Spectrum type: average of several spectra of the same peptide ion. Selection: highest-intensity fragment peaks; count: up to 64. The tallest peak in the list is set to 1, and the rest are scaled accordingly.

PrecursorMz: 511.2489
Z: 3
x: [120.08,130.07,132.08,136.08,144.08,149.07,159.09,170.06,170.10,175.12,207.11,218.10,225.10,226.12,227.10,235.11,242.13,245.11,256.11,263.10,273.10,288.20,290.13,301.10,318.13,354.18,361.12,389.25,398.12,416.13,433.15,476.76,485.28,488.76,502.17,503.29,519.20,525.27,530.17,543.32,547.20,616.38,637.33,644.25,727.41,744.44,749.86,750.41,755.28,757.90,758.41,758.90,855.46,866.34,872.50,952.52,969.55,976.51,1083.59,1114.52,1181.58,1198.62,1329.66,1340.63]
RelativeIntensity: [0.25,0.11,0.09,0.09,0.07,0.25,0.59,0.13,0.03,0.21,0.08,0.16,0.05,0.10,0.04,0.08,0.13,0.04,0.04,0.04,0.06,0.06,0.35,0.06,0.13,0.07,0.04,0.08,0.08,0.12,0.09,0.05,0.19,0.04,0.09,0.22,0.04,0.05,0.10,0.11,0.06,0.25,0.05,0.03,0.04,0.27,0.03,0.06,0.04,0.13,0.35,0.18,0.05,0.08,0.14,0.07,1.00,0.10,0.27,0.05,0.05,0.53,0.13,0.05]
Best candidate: WM[+15.9949]DNPQQLNTIR
Reliability: 45%
Could also be: WM[+15.9949]DNPQQLNTLR, 45%; WMDNP[+15.9949]QQLNTIR, 5%
Fragment ions under the best match: [(969.55, "y(8)"), (159.09, "Imm-W"), (1198.62, "y(10)"), (1083.59, "y(9)"), (744.44, "y(6)"), (616.38, "y(5)"), (503.29, "y(4)"), (175.12, "y(1)"), (485.28, "y(8)^2+"), (872.50, "y(7)"), (226.12, "internal PQ"), (389.25, "y(3)"), (952.52, "y(8)-NH3"), (354.18, "internal PQQ"), (288.20, "y(2)"), (476.76, "y(8)-NH3^2+"), (1181.58, "y(10)-NH3"), (855.46, "y(7)-NH3"), (727.41, "y(6)-NH3")]

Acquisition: Species sampled: Escherichia coli. The fragments were produced by HCD.